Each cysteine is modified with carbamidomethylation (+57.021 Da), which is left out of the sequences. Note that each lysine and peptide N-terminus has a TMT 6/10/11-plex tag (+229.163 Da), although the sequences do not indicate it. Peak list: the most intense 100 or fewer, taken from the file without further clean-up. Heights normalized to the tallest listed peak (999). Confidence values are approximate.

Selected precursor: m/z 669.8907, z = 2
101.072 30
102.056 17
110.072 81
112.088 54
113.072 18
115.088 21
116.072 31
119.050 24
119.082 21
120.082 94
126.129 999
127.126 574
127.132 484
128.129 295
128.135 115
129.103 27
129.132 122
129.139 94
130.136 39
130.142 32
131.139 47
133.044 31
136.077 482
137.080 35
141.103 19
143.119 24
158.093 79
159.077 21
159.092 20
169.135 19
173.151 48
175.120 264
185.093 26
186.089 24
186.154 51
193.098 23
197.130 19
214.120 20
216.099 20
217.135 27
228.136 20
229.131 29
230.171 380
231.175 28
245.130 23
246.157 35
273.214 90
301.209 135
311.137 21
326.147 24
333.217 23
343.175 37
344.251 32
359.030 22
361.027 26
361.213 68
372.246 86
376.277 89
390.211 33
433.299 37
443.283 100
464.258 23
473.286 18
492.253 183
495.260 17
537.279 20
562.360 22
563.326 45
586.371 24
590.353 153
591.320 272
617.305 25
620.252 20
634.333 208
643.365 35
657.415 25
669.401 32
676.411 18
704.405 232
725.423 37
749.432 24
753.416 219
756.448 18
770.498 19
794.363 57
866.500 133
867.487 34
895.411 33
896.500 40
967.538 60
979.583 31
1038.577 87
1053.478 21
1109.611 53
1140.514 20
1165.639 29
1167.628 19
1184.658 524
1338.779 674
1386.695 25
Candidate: AAAFYLLNAR (high, 99%)
Calculated mass: 1337.7659 Da
Precursor mass error: +0.7 ppm
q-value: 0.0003
Species: Cupriavidus necator
Measured neutral mass: 1337.767 Da
Residues whose order the peaks leave open: none
Peaks accounted for:
m/z 175.120: y1
m/z 246.157: y2
m/z 473.286: y4
m/z 586.371: y5
m/z 749.432: y6
m/z 896.500: y7
m/z 967.538: y8
m/z 1038.577: y9
m/z 301.209: b1
m/z 372.246: b2
m/z 443.283: b3
m/z 590.353: b4
m/z 753.416: b5
m/z 866.500: b6
m/z 979.583: b7
m/z 158.093: y1-17
m/z 229.131: y2-17
m/z 343.175: y3-17
m/z 273.214: a1
m/z 344.251: a2
m/z 562.360: a4
m/z 725.423: a5
m/z 1338.779: prec
m/z 495.260: internal AFYL
m/z 112.088: imm R-17
m/z 120.082: imm F
m/z 136.077: imm Y
m/z 230.171: tag ion
m/z 126.129: reporter ion
m/z 127.126: reporter ion
m/z 127.132: reporter ion
m/z 128.129: reporter ion
m/z 128.135: reporter ion
m/z 129.132: reporter ion
m/z 129.139: reporter ion
m/z 130.136: reporter ion
m/z 130.142: reporter ion
m/z 131.139: reporter ion
m/z 137.080: imm Y+i
m/z 231.175: tag ion+i

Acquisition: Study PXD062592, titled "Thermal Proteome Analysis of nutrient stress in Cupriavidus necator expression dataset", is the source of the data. The sample material stems from Cupriavidus necator H16. Sample details: strain: H16; material: cells. The sample was digested using trypsin. Recorded on Q Exactive. Note that fragments of known charge are reported as if singly charged.